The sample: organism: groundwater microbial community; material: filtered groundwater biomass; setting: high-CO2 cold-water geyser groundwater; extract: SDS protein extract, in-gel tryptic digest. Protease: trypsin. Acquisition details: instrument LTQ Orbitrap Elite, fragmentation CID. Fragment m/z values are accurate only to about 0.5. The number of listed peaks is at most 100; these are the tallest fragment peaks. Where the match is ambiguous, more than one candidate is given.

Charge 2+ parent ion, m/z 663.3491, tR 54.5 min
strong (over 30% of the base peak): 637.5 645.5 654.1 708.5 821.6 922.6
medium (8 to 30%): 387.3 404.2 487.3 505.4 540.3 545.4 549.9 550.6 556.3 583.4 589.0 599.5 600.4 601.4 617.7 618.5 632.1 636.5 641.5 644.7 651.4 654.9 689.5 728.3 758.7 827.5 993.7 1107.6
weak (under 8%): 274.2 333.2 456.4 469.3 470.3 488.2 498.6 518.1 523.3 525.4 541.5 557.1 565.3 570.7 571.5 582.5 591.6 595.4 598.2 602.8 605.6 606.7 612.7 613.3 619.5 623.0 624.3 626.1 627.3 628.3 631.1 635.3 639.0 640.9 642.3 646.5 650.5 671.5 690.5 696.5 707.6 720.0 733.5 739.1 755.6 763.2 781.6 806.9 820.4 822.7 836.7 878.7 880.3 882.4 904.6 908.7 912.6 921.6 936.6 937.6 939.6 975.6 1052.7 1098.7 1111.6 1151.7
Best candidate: MSNATLASYIVR [confident]
Precursor error: +2.1 ppm; Intensity explained: 53%; Bond coverage: 10 of 11; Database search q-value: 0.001; Precursor neutral mass: 1324.684 Da
Fragment matches: {"274.2": "y2+", "333.2": "b3+", "387.3": "b4-NH3+ or y3+", "404.2": "b4+", "487.3": "b5-H2O+", "505.4": "b5+", "545.4": "y10-H2O++", "550.6": "y4+", "589.0": "y11-H2O++", "600.4": "b6-H2O+", "618.5": "b6+", "637.5": "y5+", "654.1": "precursor-H2O++", "671.5": "b7-H2O+", "689.5": "b7+", "708.5": "y6+", "821.6": "y7+", "822.7": "y7+ M+1", "904.6": "y8-H2O+", "921.6": "b9-H2O+", "922.6": "y8+", "939.6": "b9+", "975.6": "y9-H2O+", "993.7": "y9+", "1052.7": "b10+", "1107.6": "y10+", "1151.7": "b11+"}